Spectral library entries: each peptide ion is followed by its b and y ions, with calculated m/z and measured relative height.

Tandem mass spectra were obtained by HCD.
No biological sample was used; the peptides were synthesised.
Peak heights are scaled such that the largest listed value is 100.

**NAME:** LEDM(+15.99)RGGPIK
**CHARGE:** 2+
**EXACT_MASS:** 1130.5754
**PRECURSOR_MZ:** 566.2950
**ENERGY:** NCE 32
147.113[100] [y1+] 243.134[43] [b2+] 260.197[4] [y2+] 357.250[10] [y3+] 358.161[11] [b3+] 387.718[60] [y7++]
388.174[14] [b7++] 414.271[5] [y4+] 436.700[20] [b8++] 445.232[37] [y8++] 471.293[12] [y5+] 493.242[4] [b9++]
509.753[35] [y9++] 627.394[6] [y6+] 661.297[5] [b5+] 718.319[3] [b6+] 774.429[13] [y7+] 775.340[50] [b7+]
872.393[13] [b8+] 889.456[35] [y8+] 985.477[58] [b9+] 1018.499[13] [y9+]
$$$$

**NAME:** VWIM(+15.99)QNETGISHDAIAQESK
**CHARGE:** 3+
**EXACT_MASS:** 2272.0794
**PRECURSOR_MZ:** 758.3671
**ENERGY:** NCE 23
234.145[8] [y2+] 286.155[73] [b2+] 399.239[12] [b3+] 543.265[8] [y10++] 546.274[8] [b4+] 562.283[4] [y5+]
628.318[4] [y12++] 678.841[8] [y13++] 743.363[8] [y14++] 800.384[15] [y15++] 856.409[8] [b15++] 864.413[23] [y16++]
937.931[69] [y17++] 994.473[100] [y18++]
$$$$

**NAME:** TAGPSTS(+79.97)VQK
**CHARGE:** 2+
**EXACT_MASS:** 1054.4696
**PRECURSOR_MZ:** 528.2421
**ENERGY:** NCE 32
147.113[20] [y1+] 173.092[100] [b2+] 230.114[33] [b3+] 275.171[10] [y2+] 365.163[2] [y6++] 374.240[8] [y3+]
413.689[73] [y7++] 414.198[25] [b5+] 442.200[49] [y8++] 477.718[5] [y9++] 541.238[10] [y4+] 642.286[11] [y5+]
729.318[49] [y6+] 826.371[31] [y7+] 883.392[92] [y8+] 954.429[8] [y9+]
$$$$

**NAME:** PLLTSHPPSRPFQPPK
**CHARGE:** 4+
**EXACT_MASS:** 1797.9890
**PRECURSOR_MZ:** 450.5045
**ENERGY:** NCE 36
147.113[20] [y1+] 171.113[2] [y3++] 211.144[41] [b2+] 244.166[46] [y2+] 324.228[9] [b3+] 325.187[2] [b6++]
341.218[100] [y3+] 384.217[9] [y10+++] 425.276[5] [b4+] 429.903[5] [y11+++] 444.247[2] [b12+++] 458.914[1] [y12+++]
478.769[1] [y8++] 486.933[6] [b13+++] 512.308[2] [b5+] 519.284[5] [b14+++] 527.296[61] [y9++] 530.291[3] [y14+++]
575.822[85] [y10++] 644.352[6] [y11++] 649.367[5] [b6+] 665.867[2] [b12++] 687.867[3] [y12++] 738.391[8] [y13++]
956.531[6] [y8+] 1053.584[29] [y9+] 1150.637[40] [y10+]
$$$$

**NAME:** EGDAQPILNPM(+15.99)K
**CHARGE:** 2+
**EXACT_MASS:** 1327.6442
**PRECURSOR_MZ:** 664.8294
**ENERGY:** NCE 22
147.113[1] [y1+] 187.071[1] [b2+] 302.098[5] [b3+] 373.135[7] [b4+] 391.201[14] [y3+] 414.736[3] [y7++]
478.765[2] [y8++] 501.194[32] [b5+] 505.244[15] [y4+] 618.328[8] [y5+] 711.331[2] [b7+] 731.412[2] [y6+]
824.415[6] [b8+] 828.465[100] [y7+] 938.458[4] [b9+] 956.523[7] [y8+] 1027.560[2] [y9+]
$$$$

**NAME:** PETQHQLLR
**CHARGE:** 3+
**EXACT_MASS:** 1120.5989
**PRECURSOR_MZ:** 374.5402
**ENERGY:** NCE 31
175.119[67] [y1+] 227.103[27] [b2+] 288.203[30] [y2+] 297.138[6] [b5++] 328.150[12] [b3+] 333.706[49] [y5++]
361.167[6] [b6++] 401.287[63] [y3+] 448.259[19] [y7++] 456.209[12] [b4+] 512.780[15] [y8++] 529.346[100] [y4+]
593.268[8] [b5+] 666.405[62] [y5+] 794.463[14] [y6+]
$$$$

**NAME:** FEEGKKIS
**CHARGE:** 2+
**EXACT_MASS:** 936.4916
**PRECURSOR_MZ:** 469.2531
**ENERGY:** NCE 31
106.050[16] [y1+] 219.134[11] [y2+] 266.676[2] [y5++] 277.118[100] [b2+] 331.198[5] [y6++] 347.229[34] [y3+]
360.190[2] [b6++] 395.719[19] [y7++] 406.161[9] [b3+] 416.732[29] [b7++] 463.182[4] [b4+] 475.324[8] [y4+]
532.345[38] [y5+] 591.277[8] [b5+] 661.388[81] [y6+] 719.372[22] [b6+] 790.430[41] [y7+] 832.456[8] [b7+]
$$$$